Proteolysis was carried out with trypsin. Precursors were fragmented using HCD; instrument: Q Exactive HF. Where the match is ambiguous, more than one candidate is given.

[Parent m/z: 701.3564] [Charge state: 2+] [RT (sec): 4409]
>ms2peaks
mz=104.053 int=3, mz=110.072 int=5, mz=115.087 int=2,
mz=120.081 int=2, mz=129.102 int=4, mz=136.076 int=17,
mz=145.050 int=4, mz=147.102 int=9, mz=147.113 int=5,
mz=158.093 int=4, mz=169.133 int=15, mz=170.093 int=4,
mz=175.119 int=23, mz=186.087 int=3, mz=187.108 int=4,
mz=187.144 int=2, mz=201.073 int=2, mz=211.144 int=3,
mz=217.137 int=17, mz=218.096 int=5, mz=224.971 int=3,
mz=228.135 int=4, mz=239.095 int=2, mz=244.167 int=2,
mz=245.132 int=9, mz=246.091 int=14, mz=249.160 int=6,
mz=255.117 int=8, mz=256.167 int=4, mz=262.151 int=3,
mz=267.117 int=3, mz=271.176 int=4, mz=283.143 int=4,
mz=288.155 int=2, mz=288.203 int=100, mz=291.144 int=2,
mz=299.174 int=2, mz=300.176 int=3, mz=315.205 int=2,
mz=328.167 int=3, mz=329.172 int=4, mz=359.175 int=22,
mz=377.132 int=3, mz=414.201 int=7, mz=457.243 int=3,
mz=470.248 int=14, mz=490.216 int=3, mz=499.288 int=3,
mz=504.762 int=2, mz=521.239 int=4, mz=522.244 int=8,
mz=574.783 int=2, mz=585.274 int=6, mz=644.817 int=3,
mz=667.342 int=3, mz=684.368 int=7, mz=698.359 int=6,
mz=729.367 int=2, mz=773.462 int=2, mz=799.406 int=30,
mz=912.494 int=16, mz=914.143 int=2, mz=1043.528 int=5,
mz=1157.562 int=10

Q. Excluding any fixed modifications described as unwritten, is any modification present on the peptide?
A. No, there is none to report.

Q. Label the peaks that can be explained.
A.
y1 +R: 175.12
y2 +S: 262.15
y4 +AH: 470.25
y5 +D: 585.27
y6 +I: 698.36
y7 +T: 799.41
y8 +I: 912.49
y9 +M: 1043.53
y11++ +MN: 644.82
b2 +IM: 245.13
b3 +N: 359.18
b4 +M: 490.22
y1-NH3: 158.09
a2: 217.14
int. MNM: 377.13
imm M: 104.05
imm H: 110.07

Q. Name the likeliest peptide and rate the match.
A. IMNMITIDAHSR (confidence 99%)